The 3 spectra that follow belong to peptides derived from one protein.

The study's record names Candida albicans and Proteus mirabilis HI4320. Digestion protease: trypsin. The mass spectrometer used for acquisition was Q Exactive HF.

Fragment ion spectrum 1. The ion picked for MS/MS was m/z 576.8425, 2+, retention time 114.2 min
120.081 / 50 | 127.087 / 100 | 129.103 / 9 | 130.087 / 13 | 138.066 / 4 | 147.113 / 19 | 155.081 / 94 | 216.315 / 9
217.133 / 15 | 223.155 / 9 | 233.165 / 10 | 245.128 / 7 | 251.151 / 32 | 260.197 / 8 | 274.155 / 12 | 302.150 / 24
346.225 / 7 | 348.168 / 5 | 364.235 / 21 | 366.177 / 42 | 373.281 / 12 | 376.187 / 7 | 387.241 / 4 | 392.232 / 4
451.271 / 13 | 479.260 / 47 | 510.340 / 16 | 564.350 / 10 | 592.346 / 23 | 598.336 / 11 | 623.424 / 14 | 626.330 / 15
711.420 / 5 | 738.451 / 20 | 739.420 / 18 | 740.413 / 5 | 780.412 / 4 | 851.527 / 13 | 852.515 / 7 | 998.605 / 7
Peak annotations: 147.113 -> y1+ +K, 260.197 -> y2+ +L, 373.281 -> y3+ +L, 510.340 -> y4+ +H, 623.424 -> y5+ +L, 738.451 -> y6+ +D, 851.527 -> y7+ +I, 998.605 -> y8+ +F, 155.081 -> b2+ +GP, 302.150 -> b3+ +F, 129.103 -> y1-H2O+, 130.087 -> y1-NH3+, 127.087 -> a2+, 274.155 -> a3+, 217.133 -> int PF-CO, 223.155 -> int LH-CO, 245.128 -> int PF, 251.151 -> int LH, 364.235 -> int LHL, 366.177 -> int DLH, 376.187 -> int FID, 479.260 -> int IDLH, 120.081 -> immonium F
Likeliest peptide: GPFIDLHLLK, probability 99%

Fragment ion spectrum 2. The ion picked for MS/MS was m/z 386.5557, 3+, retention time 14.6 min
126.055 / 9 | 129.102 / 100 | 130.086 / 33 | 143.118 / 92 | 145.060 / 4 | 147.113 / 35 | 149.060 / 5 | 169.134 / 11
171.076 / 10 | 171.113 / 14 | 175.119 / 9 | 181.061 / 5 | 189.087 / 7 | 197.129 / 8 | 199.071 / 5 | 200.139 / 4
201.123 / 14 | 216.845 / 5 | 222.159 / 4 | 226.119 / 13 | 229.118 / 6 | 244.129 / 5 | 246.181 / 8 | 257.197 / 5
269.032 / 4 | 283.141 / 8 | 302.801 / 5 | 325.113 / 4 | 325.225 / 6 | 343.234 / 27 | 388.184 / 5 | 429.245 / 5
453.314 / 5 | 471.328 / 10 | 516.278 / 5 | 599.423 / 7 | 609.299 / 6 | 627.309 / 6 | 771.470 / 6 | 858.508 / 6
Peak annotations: 147.113 -> y1+ +K, 246.181 -> y2+ +V, 343.234 -> y3+ +P, 471.328 -> y4+ +K, 599.423 -> y5+ +K, 771.470 -> y7+ +GD, 858.508 -> y8+ +S, 171.113 -> b2+ +AV, 129.102 -> y1-H2O+, 130.086 -> y1-NH3+, 325.225 -> y3-H2O+, 453.314 -> y4-H2O+, 143.118 -> a2+, 145.060 -> int SG, 169.134 -> int PV-CO, 197.129 -> int PV, 201.123 -> int VE-CO, 229.118 -> int VE, 244.129 -> int DK, 257.197 -> int KK, 388.184 -> int SGDK, 429.245 -> int GDKK
Likeliest peptide: AVESGDKKPVK, probability 99%

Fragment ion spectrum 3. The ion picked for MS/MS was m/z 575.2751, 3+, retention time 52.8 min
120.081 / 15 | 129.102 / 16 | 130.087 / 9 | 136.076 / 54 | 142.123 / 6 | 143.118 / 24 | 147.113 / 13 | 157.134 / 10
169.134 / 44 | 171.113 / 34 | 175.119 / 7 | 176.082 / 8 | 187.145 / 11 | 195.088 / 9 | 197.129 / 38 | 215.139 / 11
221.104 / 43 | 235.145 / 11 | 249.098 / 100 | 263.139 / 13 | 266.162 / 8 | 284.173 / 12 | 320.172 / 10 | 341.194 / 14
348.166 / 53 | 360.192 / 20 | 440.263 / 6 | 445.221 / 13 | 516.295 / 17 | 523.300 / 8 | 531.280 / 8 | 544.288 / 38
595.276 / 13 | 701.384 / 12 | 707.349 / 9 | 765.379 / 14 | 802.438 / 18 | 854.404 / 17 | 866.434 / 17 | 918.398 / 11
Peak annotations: 147.113 -> y1+ +K, 284.173 -> y2+ +H, 341.194 -> y3+ +G, 440.263 -> y4+ +V, 918.398 -> y8+, 249.098 -> b2+ +(pyro)-QH, 348.166 -> b3+ +V, 445.221 -> b4+ +P, 544.288 -> b5+ +V, 707.349 -> b6+ +Y, 129.102 -> y1-H2O+, 130.087 -> y1-NH3+, 266.162 -> y2-H2O+, 523.300 -> y5-CH4SO+, 854.404 -> y8-CH4SO+, 221.104 -> a2+, 320.172 -> a3+, 516.295 -> a5+, 169.134 -> int VP-CO, 195.088 -> int GH, 197.129 -> int VP, 235.145 -> int VY-CO, 263.139 -> int VY, 360.192 -> int PVY, 136.076 -> immonium Y
Likeliest peptide: (pyro)-QHVPVYVSDEM(ox)VGHK, probability 99%

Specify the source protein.
Small ribosomal subunit protein uS19 (rpsS, B4F1I8, Proteus mirabilis).

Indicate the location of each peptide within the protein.
GPFIDLHLLK (8-17), AVESGDKKPVK (22-32), QHVPVYVSDEMVGHK (56-70).

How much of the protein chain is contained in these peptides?
Coverage by residue: 36 of 92 (39%).